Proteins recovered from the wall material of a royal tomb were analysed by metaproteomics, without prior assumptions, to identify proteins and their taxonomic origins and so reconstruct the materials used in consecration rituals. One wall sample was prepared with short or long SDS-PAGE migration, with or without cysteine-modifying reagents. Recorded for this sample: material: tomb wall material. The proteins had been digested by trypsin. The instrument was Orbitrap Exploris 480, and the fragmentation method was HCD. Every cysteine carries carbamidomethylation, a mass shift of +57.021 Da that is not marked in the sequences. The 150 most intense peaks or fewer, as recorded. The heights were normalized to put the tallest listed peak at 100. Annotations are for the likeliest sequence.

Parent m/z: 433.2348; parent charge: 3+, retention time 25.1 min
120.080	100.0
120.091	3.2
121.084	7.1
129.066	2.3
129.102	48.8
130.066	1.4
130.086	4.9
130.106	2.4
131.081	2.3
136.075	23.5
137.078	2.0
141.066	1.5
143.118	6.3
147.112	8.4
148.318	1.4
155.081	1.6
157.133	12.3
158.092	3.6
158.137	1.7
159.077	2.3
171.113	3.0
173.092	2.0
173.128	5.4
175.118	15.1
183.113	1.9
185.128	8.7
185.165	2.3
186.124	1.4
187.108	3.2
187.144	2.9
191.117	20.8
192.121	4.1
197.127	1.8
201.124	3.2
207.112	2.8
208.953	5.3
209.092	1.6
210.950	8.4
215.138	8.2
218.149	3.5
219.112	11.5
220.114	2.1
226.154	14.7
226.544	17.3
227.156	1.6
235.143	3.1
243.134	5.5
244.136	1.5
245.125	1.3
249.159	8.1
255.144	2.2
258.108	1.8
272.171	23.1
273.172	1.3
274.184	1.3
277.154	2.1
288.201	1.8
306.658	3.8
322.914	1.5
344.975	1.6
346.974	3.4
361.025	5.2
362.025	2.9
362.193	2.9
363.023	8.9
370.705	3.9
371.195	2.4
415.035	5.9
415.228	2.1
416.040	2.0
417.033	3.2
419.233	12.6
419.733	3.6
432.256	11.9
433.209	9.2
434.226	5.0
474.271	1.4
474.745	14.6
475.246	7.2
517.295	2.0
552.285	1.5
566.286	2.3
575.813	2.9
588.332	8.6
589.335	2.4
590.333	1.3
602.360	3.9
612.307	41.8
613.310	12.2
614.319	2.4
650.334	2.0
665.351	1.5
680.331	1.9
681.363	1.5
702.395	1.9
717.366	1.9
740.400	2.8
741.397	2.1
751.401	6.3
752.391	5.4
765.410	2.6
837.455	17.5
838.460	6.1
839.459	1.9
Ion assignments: y1 +R (175.118); y2 +P (272.171); y5 +PNE (612.307); y5^2+ (306.658); y6 +K (740.400); y6^2+ (370.705); y7 +P (837.455); y7^2+ (419.233); y10^2+ +AIE (575.813); b2 +FA (219.112); y1-17 (158.092); y2-17 (255.144); y6-17^2+ (362.193); y8-18^2+ (474.745); a2 (191.117); internal-AI-28 (157.133); internal-AI (185.128); internal-IE-28 (215.138); internal-PK (226.154); internal-IE (243.134); imm(F) (120.080); imm(F) isotope (121.084); internal-AI-28 isotope (158.137); a2 isotope (192.121); b2 isotope (220.114); internal-PK isotope (227.156); internal-IE isotope (244.136); y2 isotope (273.172); y7^2+ isotope (419.733); y8-18^2+ isotope (475.246); y5 isotope (613.310); y6 isotope (741.397); y7 isotope (838.460); y7 2nd isotope (839.459)
Leading candidate: FAIEPKPNEPR (prob. 0.50) / FALEPKPNEPR (prob. 0.50)
Mass alone cannot separate the I and L versions.